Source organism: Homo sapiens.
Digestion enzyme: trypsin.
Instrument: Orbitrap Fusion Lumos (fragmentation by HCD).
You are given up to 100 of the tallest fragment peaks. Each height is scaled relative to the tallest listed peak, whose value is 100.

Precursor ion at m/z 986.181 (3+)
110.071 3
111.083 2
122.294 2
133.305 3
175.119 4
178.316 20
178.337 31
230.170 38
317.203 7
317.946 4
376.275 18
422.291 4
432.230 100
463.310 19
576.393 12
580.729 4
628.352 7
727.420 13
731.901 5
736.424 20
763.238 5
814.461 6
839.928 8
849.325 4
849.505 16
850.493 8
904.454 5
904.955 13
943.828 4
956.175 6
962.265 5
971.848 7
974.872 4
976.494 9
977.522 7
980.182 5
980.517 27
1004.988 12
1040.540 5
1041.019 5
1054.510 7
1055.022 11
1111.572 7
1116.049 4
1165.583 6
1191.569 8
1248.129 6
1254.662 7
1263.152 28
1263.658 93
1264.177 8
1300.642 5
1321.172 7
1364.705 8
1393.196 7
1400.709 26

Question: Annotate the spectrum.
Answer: 230.170 -> tag ion, 317.203 -> b1, 376.275 -> y1, 432.230 -> b2, 463.310 -> y2, 576.393 -> y3, 628.352 -> b4, 727.420 -> b5, 731.901 -> b11++, 736.424 -> y4, 814.461 -> b6, 839.928 -> b13++, 849.505 -> y5, 904.454 -> b14++, 977.522 -> b7, 980.182 -> parent-H2O+++, 980.517 -> parent-NH3+++, 1004.988 -> b16++, 1054.510 -> b17++, 1254.662 -> y20-NH3++, 1263.152 -> y20++

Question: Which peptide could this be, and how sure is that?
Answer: [TMT6plex]-SDPVVSYRETVSEESNVLC[Carbamidomethyl]LSK[TMT6plex]
ID confidence: very high